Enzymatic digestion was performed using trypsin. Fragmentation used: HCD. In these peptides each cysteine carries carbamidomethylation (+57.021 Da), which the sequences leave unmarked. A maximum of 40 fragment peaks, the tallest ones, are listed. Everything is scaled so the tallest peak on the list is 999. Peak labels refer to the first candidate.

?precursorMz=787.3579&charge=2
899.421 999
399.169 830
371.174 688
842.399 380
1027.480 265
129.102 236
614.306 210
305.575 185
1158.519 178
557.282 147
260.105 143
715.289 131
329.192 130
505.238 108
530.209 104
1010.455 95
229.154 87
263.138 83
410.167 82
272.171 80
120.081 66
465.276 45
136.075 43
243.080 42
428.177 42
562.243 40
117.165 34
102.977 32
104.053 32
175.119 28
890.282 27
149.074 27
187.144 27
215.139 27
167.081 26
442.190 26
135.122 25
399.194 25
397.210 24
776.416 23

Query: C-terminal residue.
Arginine, written R.

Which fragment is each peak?
175.119  y1
272.171  y2
329.192  y3
557.282  y5
614.306  y6
842.399  y8
899.421  y9
1027.480  y10
1158.519  y11
260.105  b2
1010.455  y10-NH3
243.080  b2-NH3
399.169  b4-NH3
530.209  b5-NH3
715.289  b7-NH3
104.053  imm M

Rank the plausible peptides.
QMGVMQGPMGPMGPR [almost certain, 99%]

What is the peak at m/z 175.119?
For m/z 175.119, the assignment is y1: the last residue (R), charge 1+.